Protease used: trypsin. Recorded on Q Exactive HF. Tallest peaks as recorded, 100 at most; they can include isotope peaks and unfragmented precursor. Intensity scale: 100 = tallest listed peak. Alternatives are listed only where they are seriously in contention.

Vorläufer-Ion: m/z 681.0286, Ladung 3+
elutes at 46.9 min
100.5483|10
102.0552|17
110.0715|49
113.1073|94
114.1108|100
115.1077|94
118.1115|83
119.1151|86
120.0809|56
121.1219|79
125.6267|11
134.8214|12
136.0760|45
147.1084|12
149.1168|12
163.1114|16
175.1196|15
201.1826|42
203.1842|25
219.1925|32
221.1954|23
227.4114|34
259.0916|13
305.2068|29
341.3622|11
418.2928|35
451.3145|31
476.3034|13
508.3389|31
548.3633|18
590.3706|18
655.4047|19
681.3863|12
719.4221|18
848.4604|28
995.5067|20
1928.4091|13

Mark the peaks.
| m/z | ion |
|---|---|
| 102.0552 | Imm-E |
| 113.1073 | tag reporter |
| 114.1108 | tag reporter |
| 115.1077 | tag reporter |
| 118.1115 | tag reporter |
| 119.1151 | tag reporter |
| 121.1219 | tag reporter |
| 136.0760 | Imm-Y |
| 418.2928 | b1 |
| 451.3145 | y1 |
| 508.3389 | y2 |
| 590.3706 | b3 |
| 655.4047 | y3 |
| 719.4221 | b4 |
| 848.4604 | b5 |
| 995.5067 | b6 |

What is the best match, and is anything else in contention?
- (itraq8)-ITAEEM(ox)YDIFGK(itraq8) [0.99]

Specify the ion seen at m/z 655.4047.
Identity of m/z 655.4047: y3 - the last 3 residues (FGK), charge 1+.

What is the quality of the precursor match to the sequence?
Theory gives m/z 681.0306; the error is then -2.9 ppm.